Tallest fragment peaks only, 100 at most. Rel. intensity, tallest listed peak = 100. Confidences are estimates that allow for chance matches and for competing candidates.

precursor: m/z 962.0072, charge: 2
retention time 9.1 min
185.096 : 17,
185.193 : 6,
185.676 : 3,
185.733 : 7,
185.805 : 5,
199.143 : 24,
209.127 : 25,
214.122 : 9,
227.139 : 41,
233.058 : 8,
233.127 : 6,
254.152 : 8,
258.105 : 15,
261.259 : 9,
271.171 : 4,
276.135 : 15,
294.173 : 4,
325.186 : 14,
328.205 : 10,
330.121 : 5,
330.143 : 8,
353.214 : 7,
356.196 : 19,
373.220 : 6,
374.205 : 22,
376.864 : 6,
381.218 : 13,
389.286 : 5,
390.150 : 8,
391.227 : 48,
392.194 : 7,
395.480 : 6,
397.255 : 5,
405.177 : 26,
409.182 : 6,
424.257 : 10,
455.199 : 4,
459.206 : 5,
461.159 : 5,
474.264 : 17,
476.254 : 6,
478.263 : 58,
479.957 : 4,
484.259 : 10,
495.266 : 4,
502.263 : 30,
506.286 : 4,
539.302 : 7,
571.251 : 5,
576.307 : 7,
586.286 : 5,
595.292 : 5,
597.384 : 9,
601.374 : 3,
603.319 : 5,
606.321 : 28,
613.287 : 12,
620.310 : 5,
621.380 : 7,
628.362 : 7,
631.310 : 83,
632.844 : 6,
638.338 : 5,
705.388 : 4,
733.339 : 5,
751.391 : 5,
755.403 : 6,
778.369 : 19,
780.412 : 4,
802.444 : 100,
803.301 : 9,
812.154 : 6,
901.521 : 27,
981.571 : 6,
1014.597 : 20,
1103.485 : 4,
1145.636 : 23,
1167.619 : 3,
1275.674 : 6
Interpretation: [+26.0157]-LSFQEFMIVPVGAPSFK, probability 0.90
Cleavages seen: 12 of 16
Observed mass: 1922.000 Da
Peak assignments: 199.143 a2 | 209.127 b2-H2O | 227.139 b2 | 276.135 internal-FQ | 325.186 internal-PVGA | 356.196 b3-H2O | 374.205 b3 | 381.218 y3 | 405.177 internal-FQE | 478.263 y4 | 484.259 b4-H2O | 502.263 b4 | 606.321 y6 | 613.287 b5-H2O | 631.310 b5 | 638.338 y12-NH3^2 | 705.388 y7 | 778.369 b6 | 802.444 y8 | 901.521 y9 | 1014.597 y10 | 1145.636 y11 | 1275.674 y12-NH3

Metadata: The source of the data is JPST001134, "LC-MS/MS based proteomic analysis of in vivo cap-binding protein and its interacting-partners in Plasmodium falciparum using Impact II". Species sampled: Plasmodium falciparum 3D7. Experimental condition: strain: 3D7. Protease used: trypsin. Acquisition instrument: impact II.